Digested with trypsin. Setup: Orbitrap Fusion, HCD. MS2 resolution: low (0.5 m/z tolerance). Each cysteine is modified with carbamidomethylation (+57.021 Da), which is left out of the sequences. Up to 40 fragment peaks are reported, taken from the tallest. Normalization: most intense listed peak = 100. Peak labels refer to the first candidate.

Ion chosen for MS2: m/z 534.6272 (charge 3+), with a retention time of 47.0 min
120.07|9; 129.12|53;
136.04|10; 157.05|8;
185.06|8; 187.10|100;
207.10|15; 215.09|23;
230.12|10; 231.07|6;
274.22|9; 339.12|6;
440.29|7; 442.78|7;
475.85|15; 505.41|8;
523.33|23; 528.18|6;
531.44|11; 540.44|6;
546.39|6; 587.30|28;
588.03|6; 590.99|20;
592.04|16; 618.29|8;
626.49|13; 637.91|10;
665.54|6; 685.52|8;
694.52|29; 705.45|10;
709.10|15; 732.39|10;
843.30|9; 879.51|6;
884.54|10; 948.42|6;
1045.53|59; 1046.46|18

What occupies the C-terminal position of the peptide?
Arginine, R.

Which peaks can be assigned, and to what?
y1-H2O at 157.05, a2 at 187.10, b2 at 215.09, y2 at 274.22, b8-H2O^2+ at 440.29, y9^2+ at 523.33, y4 at 531.44, b5-NH3 at 540.44, y10^2+ at 587.30, y5 at 618.29, a6 at 626.49, y11^2+ at 637.91, y12-H2O^2+ at 685.52, y12^2+ at 694.52, y6 at 705.45, b8-H2O at 879.51, y8 at 948.42, y9 at 1045.53, y9 M+1 at 1046.46

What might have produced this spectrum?
TLLTKPGWSSQEVR (prob. 0.99)